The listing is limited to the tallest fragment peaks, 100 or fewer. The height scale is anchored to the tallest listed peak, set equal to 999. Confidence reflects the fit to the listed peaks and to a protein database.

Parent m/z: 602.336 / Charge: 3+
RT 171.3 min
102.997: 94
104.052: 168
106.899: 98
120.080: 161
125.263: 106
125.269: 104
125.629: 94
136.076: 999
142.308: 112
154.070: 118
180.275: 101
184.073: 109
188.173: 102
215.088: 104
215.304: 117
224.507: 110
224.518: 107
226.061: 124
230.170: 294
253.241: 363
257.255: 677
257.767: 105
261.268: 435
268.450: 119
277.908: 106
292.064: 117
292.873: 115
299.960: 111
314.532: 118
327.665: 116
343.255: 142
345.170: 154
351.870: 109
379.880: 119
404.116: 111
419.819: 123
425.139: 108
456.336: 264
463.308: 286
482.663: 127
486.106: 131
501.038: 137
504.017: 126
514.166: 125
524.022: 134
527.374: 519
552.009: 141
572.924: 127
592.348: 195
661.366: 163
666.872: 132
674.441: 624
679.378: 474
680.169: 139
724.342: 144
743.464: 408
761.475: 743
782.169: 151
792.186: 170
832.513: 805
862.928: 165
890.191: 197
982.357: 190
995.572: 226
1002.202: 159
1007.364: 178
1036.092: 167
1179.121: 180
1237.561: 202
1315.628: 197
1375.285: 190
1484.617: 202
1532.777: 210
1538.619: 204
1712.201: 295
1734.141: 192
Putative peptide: [+229.1629]-LIAFSAYMSESK[+229.1629], probability 0.99
Modified residues: a TMT 6/10/11-plex tag on the N-terminus and a TMT 6/10/11-plex tag on K12 | Theoretical neutral mass: 1803.9847 Da | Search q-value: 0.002 | Residues the ladder does not order: S11-K12
Fragment annotation:
463.308 y2 +SK[+229.1629]
592.348 y3 +E
679.378 y4 +S
343.255 b1 +[+229.1629]-L
456.336 b2 +I
527.374 b3 +A
674.441 b4 +F
761.475 b5 +S
832.513 b6 +A
995.572 b7 +Y
661.366 y4-18
743.464 b5-18
104.052 immonium M
120.080 immonium F
136.076 immonium Y
230.170 tag ion

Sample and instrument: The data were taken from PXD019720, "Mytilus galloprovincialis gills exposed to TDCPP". The sample was obtained from Mytilus galloprovincialis. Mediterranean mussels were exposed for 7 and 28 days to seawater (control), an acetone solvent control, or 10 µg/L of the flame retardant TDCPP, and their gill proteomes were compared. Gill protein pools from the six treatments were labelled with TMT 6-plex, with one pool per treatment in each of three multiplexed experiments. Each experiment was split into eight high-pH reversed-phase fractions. Recorded for this sample: run type: fraction series; material: gills; mixed conditions: control, solvent control (acetone) and TDCPP 10 µg/L at 7 and 28 days; extract: high pH reversed-phase peptide fraction; fraction: fraction 7. Digestion: trypsin. Acquired on LTQ Orbitrap Elite.